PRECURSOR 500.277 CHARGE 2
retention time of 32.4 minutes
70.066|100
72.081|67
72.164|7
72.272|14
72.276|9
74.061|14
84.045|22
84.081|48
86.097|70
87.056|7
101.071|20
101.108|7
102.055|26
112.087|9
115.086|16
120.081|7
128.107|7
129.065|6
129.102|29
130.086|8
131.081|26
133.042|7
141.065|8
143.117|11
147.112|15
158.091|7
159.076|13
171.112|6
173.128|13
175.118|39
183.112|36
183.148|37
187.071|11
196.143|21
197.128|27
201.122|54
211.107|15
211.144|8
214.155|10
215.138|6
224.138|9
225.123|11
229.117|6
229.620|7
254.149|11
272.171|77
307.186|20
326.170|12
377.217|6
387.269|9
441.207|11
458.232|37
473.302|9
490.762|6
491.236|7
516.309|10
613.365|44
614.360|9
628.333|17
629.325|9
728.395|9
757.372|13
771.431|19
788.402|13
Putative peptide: VTAVEIDPR [0.55]; or EVGTPEVLR [0.15]; or SLLDLADPR [0.05]; or something else [0.25]
The evidence is split between these peptides.
Neutral mass: 998.539 Da
Matched peaks, taking the likeliest candidate: [(70.066, "immonium P"), (272.171, "y2"), (86.097, "immonium L/I"), (72.081, "immonium V"), (201.122, "b2"), (613.365, "b6"), (175.118, "y1"), (183.112, "b2-H2O"), (102.055, "immonium E"), (84.045, "immonium E-H2O"), (211.107, "internal VE-H2O"), (74.061, "immonium T"), (173.128, "a2"), (326.170, "internal IDP"), (254.149, "b3-H2O"), (143.117, "internal AV-CO"), (629.325, "y5"), (112.087, "immonium R-NH3"), (158.091, "y1-NH3"), (229.117, "internal VE"), (171.112, "internal AV")]

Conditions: Biological source: Nitrospira moscoviensis. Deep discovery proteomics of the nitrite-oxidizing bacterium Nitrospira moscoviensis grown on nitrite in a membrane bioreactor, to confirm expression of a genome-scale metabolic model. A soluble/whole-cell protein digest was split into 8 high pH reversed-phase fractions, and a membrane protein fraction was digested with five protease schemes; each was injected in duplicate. Sample conditions: run type: fraction series; strain: M-1; genome: NZ_CP011801.1; material: cells; medium: NOB mineral salts medium with nitrite; setting: membrane bioreactor, steady state; extract: soluble protein fraction, high pH reversed-phase fractionated; fraction: high pH fraction 2. Enzyme used for proteolysis: trypsin. For these measurements the instrument was Q Exactive.